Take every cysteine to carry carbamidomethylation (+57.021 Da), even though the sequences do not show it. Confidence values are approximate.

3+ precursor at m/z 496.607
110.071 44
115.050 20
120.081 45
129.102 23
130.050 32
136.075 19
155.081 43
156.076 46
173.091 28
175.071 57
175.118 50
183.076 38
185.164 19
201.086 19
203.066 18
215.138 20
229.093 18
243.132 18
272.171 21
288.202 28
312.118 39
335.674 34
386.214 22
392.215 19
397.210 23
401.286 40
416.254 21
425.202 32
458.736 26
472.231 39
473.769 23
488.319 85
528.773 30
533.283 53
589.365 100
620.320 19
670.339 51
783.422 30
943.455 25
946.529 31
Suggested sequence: EAELVDK[GG]TSLIR [99%]
Calculated mass: 1486.7991 Da; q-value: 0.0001; Observed mass: 1486.799 Da; Stretches of unproven order: E1-A2, E3-V5
Peak labels:
a2 173.091
y1 175.118
b2-H2O 183.076
b2 201.086
y2 288.202
b3-H2O 312.118
y3 401.286
y6++ 416.254
b4-H2O 425.202
y7++ 473.769
y4 488.319
y5 589.365
y7 946.529
Probably mixed in: DSNNLCLHFNPR/3 at m/z 496.23, with b2 203.066, y2 272.171, y3 386.214, y4 533.283, y5 670.339, y6 783.422, y7 943.455

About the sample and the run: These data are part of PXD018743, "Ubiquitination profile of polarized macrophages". Species: Mus musculus. The study profiles protein ubiquitination in mouse macrophages polarized by different stimuli. Macrophages treated with PBS (control), LPS (pro-inflammatory) or IL-4 (alternative stimulation) were subjected to ubiquitin-remnant (K-ε-GG) peptide enrichment and label-free LC-MS/MS, one run per condition. Sample conditions: material: macrophages; treatment: interleukin-4; extract: K-ε-GG ubiquitin remnant peptide enrichment. The peptides come from proteins digested with trypsin. Instrument used: Q Exactive. Fragmentation used: HCD.